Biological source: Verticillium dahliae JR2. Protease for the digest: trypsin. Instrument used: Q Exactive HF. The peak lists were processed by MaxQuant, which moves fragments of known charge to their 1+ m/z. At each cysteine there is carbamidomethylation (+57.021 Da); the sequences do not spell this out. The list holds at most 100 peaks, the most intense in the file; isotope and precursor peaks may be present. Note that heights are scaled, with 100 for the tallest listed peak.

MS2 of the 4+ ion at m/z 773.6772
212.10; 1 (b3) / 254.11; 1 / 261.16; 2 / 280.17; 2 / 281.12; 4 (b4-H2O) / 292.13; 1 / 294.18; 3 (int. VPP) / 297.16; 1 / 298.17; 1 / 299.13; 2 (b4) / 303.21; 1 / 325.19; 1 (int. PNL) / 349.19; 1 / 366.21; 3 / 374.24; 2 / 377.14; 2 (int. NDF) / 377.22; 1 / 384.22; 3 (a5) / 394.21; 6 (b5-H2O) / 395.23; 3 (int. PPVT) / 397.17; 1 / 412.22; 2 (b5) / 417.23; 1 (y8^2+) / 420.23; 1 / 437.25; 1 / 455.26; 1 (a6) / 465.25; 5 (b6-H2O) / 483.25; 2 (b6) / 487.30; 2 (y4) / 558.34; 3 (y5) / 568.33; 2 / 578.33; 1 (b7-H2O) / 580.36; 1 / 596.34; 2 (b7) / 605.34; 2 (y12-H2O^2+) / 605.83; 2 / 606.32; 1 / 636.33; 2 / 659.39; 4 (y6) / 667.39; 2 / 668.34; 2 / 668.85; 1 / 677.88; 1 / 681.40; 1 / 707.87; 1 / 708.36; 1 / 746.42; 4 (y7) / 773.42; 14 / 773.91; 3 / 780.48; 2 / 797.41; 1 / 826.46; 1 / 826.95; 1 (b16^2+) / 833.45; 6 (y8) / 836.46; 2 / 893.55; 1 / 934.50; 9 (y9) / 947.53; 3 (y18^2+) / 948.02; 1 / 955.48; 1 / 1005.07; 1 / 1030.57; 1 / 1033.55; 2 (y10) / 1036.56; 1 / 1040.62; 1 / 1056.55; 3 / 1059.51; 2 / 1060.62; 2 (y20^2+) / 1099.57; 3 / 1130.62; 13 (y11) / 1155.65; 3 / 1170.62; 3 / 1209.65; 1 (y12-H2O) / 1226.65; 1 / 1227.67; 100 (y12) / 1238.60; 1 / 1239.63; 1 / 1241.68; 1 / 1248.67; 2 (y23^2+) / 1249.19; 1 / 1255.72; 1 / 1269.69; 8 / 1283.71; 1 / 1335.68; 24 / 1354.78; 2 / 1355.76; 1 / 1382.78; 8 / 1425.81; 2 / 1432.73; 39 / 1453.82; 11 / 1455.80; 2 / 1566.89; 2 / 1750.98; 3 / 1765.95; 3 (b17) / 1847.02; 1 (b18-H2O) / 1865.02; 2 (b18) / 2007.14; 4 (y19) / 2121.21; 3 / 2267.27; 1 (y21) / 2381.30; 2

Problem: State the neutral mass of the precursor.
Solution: Multiplying (m/z − 1.00728) by 4 gives a neutral mass of 3090.680 Da.

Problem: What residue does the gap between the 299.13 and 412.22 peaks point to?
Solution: A residue mass of 113.08, that of leucine or isoleucine (L/I), matches the observed gap of 113.09.

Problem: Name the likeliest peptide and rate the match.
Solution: {"GGPSLALNDFLLSRPNLVPPVTSSTASRPK": "99%"}

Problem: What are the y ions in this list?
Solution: y4, y5, y6, y7, y8, y9, y10, y11, y12, y18, y19, y20, y21 and y23.